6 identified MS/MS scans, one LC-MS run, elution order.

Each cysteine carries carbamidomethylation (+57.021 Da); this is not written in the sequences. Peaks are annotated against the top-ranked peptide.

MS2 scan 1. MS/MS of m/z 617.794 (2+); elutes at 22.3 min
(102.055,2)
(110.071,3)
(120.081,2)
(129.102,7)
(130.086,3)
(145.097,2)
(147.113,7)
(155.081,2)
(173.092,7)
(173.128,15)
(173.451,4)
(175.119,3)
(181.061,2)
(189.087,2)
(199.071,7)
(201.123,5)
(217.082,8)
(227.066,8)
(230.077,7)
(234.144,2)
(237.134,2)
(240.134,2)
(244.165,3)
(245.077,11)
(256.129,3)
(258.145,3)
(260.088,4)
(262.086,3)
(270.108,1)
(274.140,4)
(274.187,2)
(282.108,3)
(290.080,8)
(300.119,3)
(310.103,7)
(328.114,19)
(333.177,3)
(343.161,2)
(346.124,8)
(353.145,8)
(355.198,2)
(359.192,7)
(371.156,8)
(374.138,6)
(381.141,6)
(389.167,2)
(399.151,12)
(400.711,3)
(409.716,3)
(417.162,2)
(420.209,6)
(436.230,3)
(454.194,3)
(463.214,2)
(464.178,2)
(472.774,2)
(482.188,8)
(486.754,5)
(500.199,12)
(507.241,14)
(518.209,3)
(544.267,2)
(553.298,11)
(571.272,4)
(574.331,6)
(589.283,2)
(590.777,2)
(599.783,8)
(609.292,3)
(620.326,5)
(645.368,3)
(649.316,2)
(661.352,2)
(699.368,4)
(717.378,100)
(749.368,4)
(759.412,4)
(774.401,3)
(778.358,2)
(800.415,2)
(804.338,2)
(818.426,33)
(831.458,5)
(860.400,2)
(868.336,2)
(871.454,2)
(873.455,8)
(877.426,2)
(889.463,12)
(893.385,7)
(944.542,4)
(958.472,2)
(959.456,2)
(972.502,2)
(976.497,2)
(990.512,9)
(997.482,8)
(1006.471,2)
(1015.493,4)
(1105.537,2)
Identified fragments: 102.055 a1, 129.102 y1-H2O, 130.086 y1-NH3, 145.097 int. TA-CO, 147.113 y1, 155.081 int. TA-H2O, 173.092 int. TA, 173.128 int. LS-CO, 201.123 int. LS, 217.082 a2, 227.066 b2-H2O, 245.077 b2, 256.129 int. TAT-H2O, 258.145 y2-H2O, 274.140 int. TAT, 328.114 b3-H2O, 333.177 y3, 346.124 b3, 359.192 y7++, 389.167 a4, 399.151 b4-H2O, 400.711 y8-H2O++, 409.716 y8++, 417.162 b4, 420.209 y4, 436.230 y9-H2O++, 486.754 y10-H2O++, 500.199 b5-H2O, 507.241 y5, 518.209 b5, 544.267 y11-H2O++, 571.272 int. PLSSGE, 620.326 y6, 699.368 y7-H2O, 717.378 y7, 800.415 y8-H2O, 818.426 y8, 871.454 y9-H2O, 889.463 y9, 972.502 y10-H2O, 990.512 y10, 1105.537 y11
Possible sequences: {"EDTATPLSSGEK": "confident"}
Probable co-eluting peptide: DNIDESVDNSK/2 at m/z 618.27, with 230.077 b2, 234.144 y2, 343.161 b3, 463.214 y4, 649.316 y6, 778.358 y7, 893.385 y8, 1006.471 y9

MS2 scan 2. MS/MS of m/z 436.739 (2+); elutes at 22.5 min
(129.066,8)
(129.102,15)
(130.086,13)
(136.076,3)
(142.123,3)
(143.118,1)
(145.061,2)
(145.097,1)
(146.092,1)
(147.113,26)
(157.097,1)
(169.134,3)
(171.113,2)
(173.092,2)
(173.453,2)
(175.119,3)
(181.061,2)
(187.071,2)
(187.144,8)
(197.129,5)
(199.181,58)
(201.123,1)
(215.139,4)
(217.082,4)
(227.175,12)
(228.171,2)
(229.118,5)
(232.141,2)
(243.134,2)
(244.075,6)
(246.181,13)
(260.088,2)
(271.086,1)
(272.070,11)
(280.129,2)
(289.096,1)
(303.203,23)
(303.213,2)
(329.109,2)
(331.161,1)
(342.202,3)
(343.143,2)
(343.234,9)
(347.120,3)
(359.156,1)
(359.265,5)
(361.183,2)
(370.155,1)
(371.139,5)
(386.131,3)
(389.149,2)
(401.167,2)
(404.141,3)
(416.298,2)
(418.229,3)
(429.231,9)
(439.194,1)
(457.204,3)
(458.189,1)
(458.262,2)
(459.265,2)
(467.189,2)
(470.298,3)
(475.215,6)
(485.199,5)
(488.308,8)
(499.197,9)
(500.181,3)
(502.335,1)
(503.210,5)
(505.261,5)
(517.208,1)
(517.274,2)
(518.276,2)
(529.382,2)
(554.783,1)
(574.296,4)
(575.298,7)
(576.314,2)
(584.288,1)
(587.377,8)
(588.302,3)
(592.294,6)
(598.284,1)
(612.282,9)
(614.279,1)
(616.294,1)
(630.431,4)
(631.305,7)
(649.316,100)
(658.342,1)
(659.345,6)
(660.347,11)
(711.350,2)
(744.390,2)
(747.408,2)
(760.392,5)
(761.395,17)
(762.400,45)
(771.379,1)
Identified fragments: 129.102 y1-H2O, 130.086 y1-NH3, 147.113 y1, 187.144 a2, 197.129 b2-H2O, 215.139 b2, 228.171 y2-H2O, 246.181 y2, 343.234 y3, 458.262 y4, 658.342 y6
Possible sequences: {"ITAEDPVK": "fairly confident"}

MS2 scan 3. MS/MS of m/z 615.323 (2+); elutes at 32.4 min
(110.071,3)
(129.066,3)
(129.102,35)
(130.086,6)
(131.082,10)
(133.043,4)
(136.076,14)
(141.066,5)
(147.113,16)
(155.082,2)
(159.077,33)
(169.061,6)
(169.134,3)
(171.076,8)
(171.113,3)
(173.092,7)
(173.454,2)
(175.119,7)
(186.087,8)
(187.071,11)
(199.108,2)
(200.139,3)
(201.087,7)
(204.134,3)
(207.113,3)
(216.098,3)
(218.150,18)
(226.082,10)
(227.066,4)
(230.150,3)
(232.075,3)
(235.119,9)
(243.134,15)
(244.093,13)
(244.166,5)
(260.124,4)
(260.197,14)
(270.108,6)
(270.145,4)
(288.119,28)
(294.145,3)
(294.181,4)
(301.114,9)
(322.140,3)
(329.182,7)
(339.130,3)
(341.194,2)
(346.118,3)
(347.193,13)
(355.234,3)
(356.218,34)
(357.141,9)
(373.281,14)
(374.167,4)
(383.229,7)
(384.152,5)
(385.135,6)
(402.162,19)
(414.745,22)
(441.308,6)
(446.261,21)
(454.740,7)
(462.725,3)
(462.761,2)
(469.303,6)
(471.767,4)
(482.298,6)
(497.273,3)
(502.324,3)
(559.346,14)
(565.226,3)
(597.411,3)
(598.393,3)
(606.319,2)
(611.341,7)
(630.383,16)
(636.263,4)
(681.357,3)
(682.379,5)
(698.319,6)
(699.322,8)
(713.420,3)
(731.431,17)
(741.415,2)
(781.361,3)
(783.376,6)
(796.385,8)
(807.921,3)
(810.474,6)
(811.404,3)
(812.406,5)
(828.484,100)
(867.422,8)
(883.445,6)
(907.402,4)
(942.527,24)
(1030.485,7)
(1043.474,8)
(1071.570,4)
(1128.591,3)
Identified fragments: 129.102 y1-H2O, 130.086 y1-NH3, 131.082 a2, 141.066 b2-H2O, 147.113 y1, 155.082 int. TA-H2O, 159.077 b2, 169.061 int. GE-H2O, 171.113 int. PT-CO, 173.092 int. TA, 187.071 int. GE, 199.108 int. PT, 200.139 y2-H2O, 201.087 int. EA, 216.098 int. EN-CO, 218.150 y2, 226.082 int. EN-H2O, 244.093 int. EN, 260.124 a3, 270.108 b3-H2O, 270.145 int. PTA, 288.119 b3, 301.114 int. GEN, 329.182 y3-H2O, 347.193 y3, 374.167 a4, 383.229 int. PTAI, 384.152 b4-H2O, 385.135 b4-NH3, 402.162 b4, 414.745 y8++, 446.261 y4, 462.761 y9-H2O++, 471.767 y9++, 482.298 int. PTAIV, 559.346 y5, 606.319 prec-H2O++, 611.341 int. PTAIVE, 630.383 y6, 713.420 y7-H2O, 731.431 y7, 810.474 y8-H2O, 828.484 y8, 883.445 b9, 942.527 y9, 1071.570 y10, 1128.591 y11
Possible sequences: {"TGENPTAIVEAK": "confident"}

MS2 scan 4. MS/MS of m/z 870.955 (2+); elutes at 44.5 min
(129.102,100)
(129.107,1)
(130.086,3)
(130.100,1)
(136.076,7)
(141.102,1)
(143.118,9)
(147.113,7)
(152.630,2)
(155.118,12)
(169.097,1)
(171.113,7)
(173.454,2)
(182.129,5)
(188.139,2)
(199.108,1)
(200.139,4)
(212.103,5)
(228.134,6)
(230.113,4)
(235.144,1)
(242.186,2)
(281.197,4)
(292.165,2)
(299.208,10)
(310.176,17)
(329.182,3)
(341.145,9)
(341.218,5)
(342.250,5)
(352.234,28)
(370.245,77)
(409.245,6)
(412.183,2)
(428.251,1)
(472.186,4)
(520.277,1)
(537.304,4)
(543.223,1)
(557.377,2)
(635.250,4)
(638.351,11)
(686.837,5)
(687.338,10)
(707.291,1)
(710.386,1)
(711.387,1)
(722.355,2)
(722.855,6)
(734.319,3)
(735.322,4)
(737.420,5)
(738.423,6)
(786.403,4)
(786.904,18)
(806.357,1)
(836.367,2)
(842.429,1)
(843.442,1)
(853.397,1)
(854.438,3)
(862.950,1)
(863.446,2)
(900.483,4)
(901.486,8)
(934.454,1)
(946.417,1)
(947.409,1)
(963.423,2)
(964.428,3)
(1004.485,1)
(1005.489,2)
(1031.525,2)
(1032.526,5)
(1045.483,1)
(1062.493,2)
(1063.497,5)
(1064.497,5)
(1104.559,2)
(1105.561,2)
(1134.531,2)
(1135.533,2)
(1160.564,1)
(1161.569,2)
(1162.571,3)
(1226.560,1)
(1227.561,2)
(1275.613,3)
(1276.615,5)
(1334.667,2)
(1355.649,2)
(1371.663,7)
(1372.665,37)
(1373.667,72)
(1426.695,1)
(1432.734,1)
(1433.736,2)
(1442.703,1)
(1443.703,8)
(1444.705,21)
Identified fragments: 129.102 y1-H2O, 130.086 y1-NH3, 136.076 imm(Y), 143.118 a2, 147.113 y1, 171.113 b2, 281.197 b3-H2O, 292.165 y2-H2O, 299.208 b3, 310.176 y2, 329.182 int. VTQ, 341.145 int. PNE, 342.250 a4, 352.234 b4-H2O, 370.245 b4, 409.245 y3, 412.183 int. APNE, 428.251 int. VTQV, 472.186 int. PNEM, 520.277 y4-NH3, 537.304 y4, 635.250 int. PNEMY, 638.351 y5, 710.386 b7, 734.319 int. PNEMYV, 737.420 y6, 900.483 y7, 1004.485 b9, 1031.525 y8, 1160.564 y9, 1371.663 y11, 1442.703 y12
Possible sequences: {"GLKAPNEMYVTQVYK": "confident"}

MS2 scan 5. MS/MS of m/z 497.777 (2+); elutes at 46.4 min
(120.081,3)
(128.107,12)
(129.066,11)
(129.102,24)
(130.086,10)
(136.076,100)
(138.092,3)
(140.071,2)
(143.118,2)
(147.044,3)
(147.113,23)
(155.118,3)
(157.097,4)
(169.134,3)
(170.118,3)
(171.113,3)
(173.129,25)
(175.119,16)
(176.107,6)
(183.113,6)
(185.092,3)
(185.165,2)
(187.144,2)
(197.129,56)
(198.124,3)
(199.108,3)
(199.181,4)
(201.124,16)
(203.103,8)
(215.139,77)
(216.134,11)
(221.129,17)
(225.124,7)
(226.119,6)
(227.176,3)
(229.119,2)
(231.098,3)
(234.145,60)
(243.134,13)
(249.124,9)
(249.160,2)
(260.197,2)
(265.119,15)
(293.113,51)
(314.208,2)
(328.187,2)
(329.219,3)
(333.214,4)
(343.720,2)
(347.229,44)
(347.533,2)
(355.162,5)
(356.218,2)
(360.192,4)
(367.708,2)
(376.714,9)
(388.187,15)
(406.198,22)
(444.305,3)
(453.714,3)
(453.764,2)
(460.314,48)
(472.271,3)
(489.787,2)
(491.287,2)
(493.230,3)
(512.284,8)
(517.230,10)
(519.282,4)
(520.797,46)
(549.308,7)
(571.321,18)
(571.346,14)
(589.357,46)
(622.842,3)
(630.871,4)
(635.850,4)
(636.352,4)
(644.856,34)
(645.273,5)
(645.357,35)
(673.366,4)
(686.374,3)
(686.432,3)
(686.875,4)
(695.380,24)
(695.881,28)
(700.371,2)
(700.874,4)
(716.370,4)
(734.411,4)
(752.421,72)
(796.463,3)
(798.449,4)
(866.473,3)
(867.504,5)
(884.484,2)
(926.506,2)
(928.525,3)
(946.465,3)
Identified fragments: 129.102 y1-H2O, 130.086 y1-NH3, 136.076 imm(Y), 147.113 y1, 173.129 int. LS-CO, 183.113 int. LS-H2O, 199.181 int. IL-CO, 201.124 int. LS, 215.139 a2, 216.134 y2-H2O, 225.124 b2-H2O, 227.176 int. IL, 234.145 y2, 243.134 b2, 265.119 int. YE-CO, 293.113 int. YE, 314.208 int. ILS, 329.219 y3-H2O, 347.229 y3, 356.218 int. EIL, 367.708 y6-H2O++, 376.714 y6++, 388.187 b3-H2O, 406.198 b3, 460.314 y4, 517.230 b4-H2O, 519.282 int. IYEI, 571.346 y5-H2O, 589.357 y5, 734.411 y6-H2O, 752.421 y6
Possible sequences: {"EIYEILSK": "confident"}

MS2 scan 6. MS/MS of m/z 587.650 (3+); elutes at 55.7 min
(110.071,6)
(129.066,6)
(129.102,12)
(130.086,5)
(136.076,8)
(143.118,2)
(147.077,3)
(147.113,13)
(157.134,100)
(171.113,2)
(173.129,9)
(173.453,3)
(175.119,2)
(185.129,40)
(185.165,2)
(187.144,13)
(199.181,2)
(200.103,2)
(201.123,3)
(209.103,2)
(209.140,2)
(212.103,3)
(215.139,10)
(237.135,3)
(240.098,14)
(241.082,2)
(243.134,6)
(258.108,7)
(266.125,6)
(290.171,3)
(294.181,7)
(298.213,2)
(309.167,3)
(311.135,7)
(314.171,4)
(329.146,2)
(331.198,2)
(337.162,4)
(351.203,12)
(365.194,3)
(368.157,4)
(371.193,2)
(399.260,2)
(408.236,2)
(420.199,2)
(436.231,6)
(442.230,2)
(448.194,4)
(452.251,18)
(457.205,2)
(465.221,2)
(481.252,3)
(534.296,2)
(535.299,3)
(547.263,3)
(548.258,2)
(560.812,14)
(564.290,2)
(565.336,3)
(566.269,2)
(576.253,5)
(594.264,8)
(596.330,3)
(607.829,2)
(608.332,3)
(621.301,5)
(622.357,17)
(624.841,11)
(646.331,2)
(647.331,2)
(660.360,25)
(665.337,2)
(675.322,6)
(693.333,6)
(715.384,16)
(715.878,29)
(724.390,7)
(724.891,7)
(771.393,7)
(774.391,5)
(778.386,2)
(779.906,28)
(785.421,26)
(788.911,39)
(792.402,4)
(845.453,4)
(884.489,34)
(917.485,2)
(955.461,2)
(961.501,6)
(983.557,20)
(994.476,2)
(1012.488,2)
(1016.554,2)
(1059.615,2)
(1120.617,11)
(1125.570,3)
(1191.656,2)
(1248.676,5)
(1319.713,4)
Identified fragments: 110.071 imm(H), 129.066 int. AG, 129.102 y1-H2O, 130.086 y1-NH3, 136.076 imm(Y), 143.118 int. GI-CO, 147.113 y1, 157.134 a2, 171.113 int. GI, 185.129 b2, 187.144 int. IT-CO, 200.103 int. QA, 209.103 int. AH, 209.140 int. HV-CO, 215.139 int. IT, 237.135 int. HV, 240.098 int. EQ-H2O, 243.134 int. LE, 258.108 int. EQ, 266.125 int. GAH, 294.181 y2, 311.135 int. EQA-H2O, 314.171 b3, 329.146 int. EQA, 337.162 int. AGAH, 351.203 y3, 365.194 int. GAHV, 371.193 int. LEQ, 442.230 b4, 452.251 y4, 560.812 y10++, 565.336 y5, 596.330 y11++, 622.357 y6, 624.841 y12++, 660.360 y13++, 715.384 y14-H2O++, 715.878 y14-NH3++, 724.390 y14++, 724.891 y14++ 13C, 778.386 b8, 779.906 y15-H2O++, 785.421 y7, 788.911 y15++, 845.453 y16++, 884.489 y8, 983.557 y9, 1120.617 y10, 1191.656 y11, 1248.676 y12, 1319.713 y13
Possible sequences: {"ALEQAGAHVVYGITGFK": "confident"}

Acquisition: Species listed for the study: Sulfurospirillum multivorans and Sulfurospirillum cavolei NBRC 109482. Experimental condition: material: cells; extract: crude extract, short SDS gel cleanup. The protease here was trypsin. Fragmentation: HCD; instrument: Orbitrap Fusion.